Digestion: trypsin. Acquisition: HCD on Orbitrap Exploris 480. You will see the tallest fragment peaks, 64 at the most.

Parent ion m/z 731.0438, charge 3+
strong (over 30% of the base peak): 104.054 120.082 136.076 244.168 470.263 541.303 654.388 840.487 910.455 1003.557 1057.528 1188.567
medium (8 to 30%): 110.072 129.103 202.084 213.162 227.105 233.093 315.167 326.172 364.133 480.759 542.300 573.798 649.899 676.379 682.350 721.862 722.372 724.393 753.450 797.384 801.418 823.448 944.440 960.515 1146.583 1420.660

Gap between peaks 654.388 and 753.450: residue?
The residue matching the gap of 99.062 is valine (V), residue mass 99.068.

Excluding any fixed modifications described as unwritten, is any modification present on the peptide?
Nope.

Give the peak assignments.
y2 +PK	244.17
y4 +PE	470.26
y5 +A	541.30
y6 +I	654.39
y7 +V	753.45
y8 +S	840.49
y9 +Y	1003.56
b7	724.39
b9 +AD	910.46
b10 +F	1057.53
b11 +M	1188.57
y1-18	129.10
b13-18	1420.66
int(VI)	213.16
int(PE)	227.11
int(PLD)	326.17
immonium M	104.05
immonium F	120.08
immonium Y	136.08

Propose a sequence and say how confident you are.
IPLDVEGADFMYSVIAPEPK
Estimated probability: 99%
Alternatives: none